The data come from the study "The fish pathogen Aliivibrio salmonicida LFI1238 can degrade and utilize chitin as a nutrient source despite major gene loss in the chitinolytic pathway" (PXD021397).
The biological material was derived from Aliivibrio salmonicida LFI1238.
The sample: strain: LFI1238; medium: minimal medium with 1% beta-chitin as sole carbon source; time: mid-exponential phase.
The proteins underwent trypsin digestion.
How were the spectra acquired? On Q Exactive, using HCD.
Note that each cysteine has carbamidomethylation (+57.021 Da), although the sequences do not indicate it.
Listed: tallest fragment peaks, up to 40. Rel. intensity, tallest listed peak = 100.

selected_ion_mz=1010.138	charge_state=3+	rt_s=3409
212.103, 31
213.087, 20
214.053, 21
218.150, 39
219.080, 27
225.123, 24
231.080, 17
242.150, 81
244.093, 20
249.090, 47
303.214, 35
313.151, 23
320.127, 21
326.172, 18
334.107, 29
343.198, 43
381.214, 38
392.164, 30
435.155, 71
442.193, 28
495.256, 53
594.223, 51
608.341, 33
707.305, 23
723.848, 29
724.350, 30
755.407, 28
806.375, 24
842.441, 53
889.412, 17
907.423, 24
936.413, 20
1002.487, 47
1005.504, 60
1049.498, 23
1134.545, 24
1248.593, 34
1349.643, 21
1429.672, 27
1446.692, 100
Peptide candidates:
#1 LQTPFM[Oxidation]SDLVTM[Oxidation]ADPTNEYSFLNYAK, 99%
Intensity explained: 86%; Cleavages seen: 15 of 25; Protein match: Siderophore biosynthetis protein (iucD, B6EP93); Measured neutral mass: 3027.392 Da; Residues the ladder does not order: L1-Q2, P4-D8, V10-D14, A25-K26
Peak labels: 213.09 internal DP, 218.15 y(2), 219.08 internal M[Oxidation]A, 225.12 b(2)-NH3, 231.08 internal TM[Oxidation]-H2O, 242.15 b(2), 244.09 internal NE, 249.09 internal TM[Oxidation], 313.15 internal PTN, 320.13 internal TM[Oxidation]A, 326.17 b(3)-NH3, 334.11 internal M[Oxidation]AD, 343.20 b(3), 381.21 y(3), 392.16 internal PFM[Oxidation], 435.16 internal TM[Oxidation]AD, 442.19 internal PTNE, 495.26 y(4), 594.22 internal PFM[Oxidation]SD, 608.34 y(5), 707.31 internal PFM[Oxidation]SDL, 723.85 y(12)(2+), 724.35 y(12)(2+) M+1, 755.41 y(6), 842.44 y(7), 936.41 b(8), 1005.50 y(8), 1049.50 b(9), 1134.55 y(9), 1248.59 y(10), 1349.64 y(11), 1429.67 y(12)-NH3, 1446.69 y(12)